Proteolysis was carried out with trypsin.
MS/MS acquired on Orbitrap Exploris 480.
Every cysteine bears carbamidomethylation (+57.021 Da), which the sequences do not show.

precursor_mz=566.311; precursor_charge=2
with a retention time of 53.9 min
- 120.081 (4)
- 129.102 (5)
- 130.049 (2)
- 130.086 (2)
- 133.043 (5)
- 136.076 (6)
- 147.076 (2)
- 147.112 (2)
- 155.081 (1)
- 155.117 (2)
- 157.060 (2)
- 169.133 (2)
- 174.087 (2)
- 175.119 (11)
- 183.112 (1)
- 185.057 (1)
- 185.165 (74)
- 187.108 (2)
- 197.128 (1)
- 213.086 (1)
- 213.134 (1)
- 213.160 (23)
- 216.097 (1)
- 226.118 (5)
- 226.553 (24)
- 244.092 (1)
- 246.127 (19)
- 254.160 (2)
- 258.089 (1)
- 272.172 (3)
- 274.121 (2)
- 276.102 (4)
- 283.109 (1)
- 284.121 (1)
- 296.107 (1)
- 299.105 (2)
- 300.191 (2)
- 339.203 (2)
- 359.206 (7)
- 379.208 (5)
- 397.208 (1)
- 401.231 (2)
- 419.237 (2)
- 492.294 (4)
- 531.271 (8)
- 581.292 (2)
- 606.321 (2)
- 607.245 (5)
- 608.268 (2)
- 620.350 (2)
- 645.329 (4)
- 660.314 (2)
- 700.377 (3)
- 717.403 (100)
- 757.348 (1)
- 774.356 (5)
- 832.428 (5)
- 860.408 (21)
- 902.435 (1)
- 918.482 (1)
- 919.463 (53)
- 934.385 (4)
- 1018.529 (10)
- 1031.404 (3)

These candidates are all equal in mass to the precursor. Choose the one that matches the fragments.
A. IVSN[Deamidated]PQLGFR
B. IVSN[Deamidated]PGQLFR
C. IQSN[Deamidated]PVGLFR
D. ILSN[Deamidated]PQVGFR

A, i.e. IVSN[Deamidated]PQLGFR. b and y ions matched in the spectrum: 11 for A, 9 for B, 3 for C and 3 for D.

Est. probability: 99%
Assignments: 717.403 = y6; 185.165 = a2; 919.463 = y8; 213.160 = b2; 175.119 = y1; 1018.529 = y9; 359.206 = y6++; 379.208 = y3; 226.118 = int. PQ; 832.428 = y7; 492.294 = y4; 120.081 = Imm-F; 700.377 = y6-NH3; 620.350 = y5; 300.191 = b3; 187.108 = int. VS; 339.203 = int. PQL; 397.208 = b4-H2O; 902.435 = y8-NH3; 213.086 = int. N[Deamidated]P